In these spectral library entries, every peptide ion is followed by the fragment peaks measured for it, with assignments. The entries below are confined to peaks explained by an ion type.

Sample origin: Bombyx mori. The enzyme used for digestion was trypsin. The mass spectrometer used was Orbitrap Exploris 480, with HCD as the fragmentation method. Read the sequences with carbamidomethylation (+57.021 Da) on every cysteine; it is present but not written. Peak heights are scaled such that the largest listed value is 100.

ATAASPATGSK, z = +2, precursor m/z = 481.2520
ion 115.087: 14 "internal AA-CO" | ion 129.102: 45 "y1-H2O" | ion 130.087: 10 "y1-NH3" | ion 143.082: 11 "internal AA" | ion 145.097: 78 "a2" | ion 147.113: 22 "y1" | ion 155.082: 56 "b2-H2O" | ion 159.077: 8 "internal AS" | ion 173.093: 65 "b2" | ion 185.092: 7 "internal SP"
ion 226.119: 56 "b3-H2O" | ion 244.130: 19 "b3" | ion 270.146: 5 "internal PAT" | ion 280.656: 9 "y6++" | ion 291.167: 13 "y3" | ion 315.169: 13 "b4" | ion 324.174: 7 "y7++" | ion 374.208: 6 "y4-H2O" | ion 386.202: 6 "y9-H2O++" | ion 392.216: 25 "y4"
ion 463.253: 34 "y5" | ion 472.249: 8 "prec-H2O++" | ion 542.295: 8 "y6-H2O" | ion 560.306: 100 "y6" | ion 629.330: 11 "y7-H2O" | ion 647.339: 74 "y7" | ion 700.369: 6 "y8-H2O" | ion 718.378: 66 "y8" | ion 771.399: 11 "y9-H2O" | ion 789.411: 88 "y9"
Match probability: 99%

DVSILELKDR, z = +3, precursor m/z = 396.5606
ion 158.093: 4 "y1-NH3" | ion 175.120: 34 "y1" | ion 187.108: 100 "a2" | ion 215.104: 7 "b2" | ion 290.146: 5 "y2" | ion 314.209: 3 "internal SIL" | ion 321.684: 5 "y5-H2O++" | ion 387.231: 20 "y6++" | ion 418.242: 9 "y3" | ion 487.288: 8 "y8++"
ion 531.327: 23 "y4" | ion 642.356: 4 "y5-H2O" | ion 660.370: 28 "y5" | ion 773.454: 47 "y6"
Match probability: 99%

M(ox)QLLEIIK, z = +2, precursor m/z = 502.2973
ion 129.102: 52 "y1-H2O" | ion 130.087: 56 "y1-NH3" | ion 147.113: 100 "y1" | ion 199.181: 13 "internal LL-CO" | ion 212.104: 17 "b2-CH4SO" | ion 215.140: 6 "internal LE-CO" | ion 227.176: 16 "internal LL" | ion 242.188: 8 "y2-H2O" | ion 243.136: 30 "internal LE" | ion 259.074: 12 "b2-NH3"
ion 260.197: 53 "y2" | ion 276.102: 36 "b2" | ion 325.187: 11 "b3-CH4SO" | ion 338.208: 7 "internal LLE-H2O" | ion 356.219: 47 "internal LLE" | ion 372.160: 6 "b3-NH3" | ion 373.282: 21 "y3" | ion 389.187: 31 "b3" | ion 469.303: 19 "internal LLEI" | ion 470.298: 26 "prec-CH4SO++"
ion 493.787: 8 "prec-NH3++" | ion 567.315: 14 "b5-CH4SO" | ion 614.289: 6 "b5-NH3" | ion 615.410: 54 "y5" | ion 631.313: 17 "b5" | ion 680.401: 13 "b6-CH4SO" | ion 728.494: 48 "y6" | ion 839.525: 29 "y7-NH3" | ion 856.554: 7 "y7"
Match probability: 99%

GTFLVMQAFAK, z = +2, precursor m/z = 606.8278
ion 129.103: 48 "y1-H2O" | ion 130.087: 28 "y1-NH3" | ion 131.082: 13 "a2" | ion 141.066: 10 "b2-H2O" | ion 147.113: 51 "y1" | ion 159.077: 12 "b2" | ion 218.151: 21 "y2" | ion 288.135: 100 "b3-H2O" | ion 306.145: 21 "b3" | ion 331.144: 20 "internal MQA"
ion 365.220: 26 "y3" | ion 391.239: 9 "a4" | ion 401.220: 10 "b4-H2O" | ion 419.232: 13 "b4" | ion 436.258: 24 "y4" | ion 547.295: 11 "y5-NH3" | ion 564.316: 19 "y5" | ion 695.357: 82 "y6" | ion 794.424: 94 "y7" | ion 907.513: 32 "y8"
ion 1054.572: 10 "y9"
Match probability: 99%